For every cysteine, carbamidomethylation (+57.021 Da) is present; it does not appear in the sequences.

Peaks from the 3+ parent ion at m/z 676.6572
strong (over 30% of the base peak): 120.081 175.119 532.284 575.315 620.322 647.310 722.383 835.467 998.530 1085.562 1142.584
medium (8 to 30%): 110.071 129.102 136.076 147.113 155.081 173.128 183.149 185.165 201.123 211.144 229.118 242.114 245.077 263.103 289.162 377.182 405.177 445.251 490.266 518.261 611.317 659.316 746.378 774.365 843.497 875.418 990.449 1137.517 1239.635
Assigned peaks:
y(1) +R: 175.119
y(3) +GG: 289.162
y(5) +GV: 445.251
y(6) +S: 532.284
y(7) +D: 647.310
y(8) +V: 746.378
y(9) +E: 875.418
y(10) +D: 990.449
y(11) +F: 1137.517
b(2) +VE: 229.118
b(7)-H2O: 774.365
a(2): 201.123
F immonium: 120.081
Candidates, best first:
* VETVDTFVFDEVDSGVGGR [99%]
Modified residues: none
Formula: C88H134N22O33
Precursor mass error: +0.7 ppm
Source protein: DNA repair protein RecN (recN, A0A857DGH3)
Position in protein: 453-471
Species: Dehalobacter restrictus
Measured neutral mass: 2026.950 Da
Likely interfering peptide: LPGSYLFSEIAR/2 at m/z 676.87, with b(2) 211.144, b(5) 518.261, y(5) 575.315, y(6) 722.383, y(7) 835.467, y(8) 998.530, y(9) 1085.562, y(10) 1142.584, y(11) 1239.635

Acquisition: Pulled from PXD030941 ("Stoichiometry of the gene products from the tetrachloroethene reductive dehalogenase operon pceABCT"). The sample is from Dehalobacter restrictus. Digest: trypsin. Instrument and fragmentation method: Orbitrap Exploris 480, HCD.